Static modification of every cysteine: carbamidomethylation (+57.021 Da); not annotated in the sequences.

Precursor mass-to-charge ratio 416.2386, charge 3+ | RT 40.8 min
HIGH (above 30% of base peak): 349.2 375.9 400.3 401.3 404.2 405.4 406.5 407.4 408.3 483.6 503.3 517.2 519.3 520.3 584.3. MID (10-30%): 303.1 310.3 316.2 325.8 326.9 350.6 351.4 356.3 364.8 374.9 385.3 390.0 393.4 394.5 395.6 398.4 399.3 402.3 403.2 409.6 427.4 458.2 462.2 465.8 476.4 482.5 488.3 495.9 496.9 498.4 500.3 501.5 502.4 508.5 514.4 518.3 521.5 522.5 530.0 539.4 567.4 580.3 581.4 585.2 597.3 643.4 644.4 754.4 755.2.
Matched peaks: y6²⁺ 325.8, y3 349.2, b7²⁺ 364.8, b8²⁺ 393.4, y4 462.2, y10²⁺ 503.3, y5 519.3, y5+i 520.3, y11²⁺ 567.4, b6 597.3
Interpretation: LKIAGNMGLAMK
Probability correct: 99%
Molecular formula: C54H99N15O14S2
Mass error: +0.2 ppm
Backbone bonds with an ion: 6 of 11
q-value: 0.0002
From protein: Sterol carrier protein 2 (Scp2, P32020)
Residues: 523-534
Taxon: Mus musculus
Measured neutral mass: 1245.694 Da

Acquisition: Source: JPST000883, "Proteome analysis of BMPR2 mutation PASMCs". The biological material was derived from Mus musculus. Conditions of this sample: material: pulmonary artery smooth muscle cells; treatment: hypoxia. Digest: trypsin. Measured on Orbitrap Fusion ETD. The fragment scans are low resolution (about ±0.5 m/z).